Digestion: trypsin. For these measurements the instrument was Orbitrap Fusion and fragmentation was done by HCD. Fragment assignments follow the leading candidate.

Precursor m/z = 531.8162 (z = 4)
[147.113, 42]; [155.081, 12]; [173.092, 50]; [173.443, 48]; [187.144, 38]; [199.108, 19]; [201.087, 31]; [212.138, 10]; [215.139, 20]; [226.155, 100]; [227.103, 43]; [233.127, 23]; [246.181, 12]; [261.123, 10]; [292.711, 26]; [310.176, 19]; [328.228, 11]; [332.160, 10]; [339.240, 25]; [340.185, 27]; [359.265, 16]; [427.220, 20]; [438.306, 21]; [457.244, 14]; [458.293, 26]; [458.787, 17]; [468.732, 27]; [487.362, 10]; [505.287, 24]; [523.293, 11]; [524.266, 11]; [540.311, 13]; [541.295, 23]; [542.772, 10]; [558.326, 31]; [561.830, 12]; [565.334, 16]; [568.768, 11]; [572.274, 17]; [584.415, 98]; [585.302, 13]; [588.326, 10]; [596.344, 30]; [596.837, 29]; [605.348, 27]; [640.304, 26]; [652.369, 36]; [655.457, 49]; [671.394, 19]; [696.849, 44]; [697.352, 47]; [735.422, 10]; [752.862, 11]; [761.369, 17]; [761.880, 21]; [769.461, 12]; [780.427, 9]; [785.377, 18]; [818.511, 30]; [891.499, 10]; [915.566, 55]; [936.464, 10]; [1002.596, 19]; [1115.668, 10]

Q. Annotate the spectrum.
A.
ion	m/z
y1	147.113
y2	246.181
y3	359.265
y4	487.362
y5	584.415
y5^2+	292.711
y6	655.457
y6^2+	328.228
y7	818.511
y8	915.566
y8^2+	458.293
y9	1002.596
y10	1115.668
y12^2+	671.394
y16^2+	891.499
b5	558.326
b9^2+	505.287
b10^2+	561.830
b11^2+	605.348
b2-18	212.138
b5-18	540.311
b5-17	541.295
b11-18^2+	596.344
b11-17^2+	596.837
internal-TI-28	187.144
internal-PE-28	199.108
internal-TI	215.139
internal-PK	226.155
internal-PE	227.103
internal-PY-28	233.127
internal-PY	261.123
internal-PYA	332.160
internal-PKI	339.240
internal-PEL	340.185
internal-PELS	427.220
internal-PKIV	438.306
internal-PKPEL	565.334
internal-PKPELS	652.369

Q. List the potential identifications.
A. KTISQPKPELSPYAPKIVK - high

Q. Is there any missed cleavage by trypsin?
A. Total missed: 2 (after K1 and K16).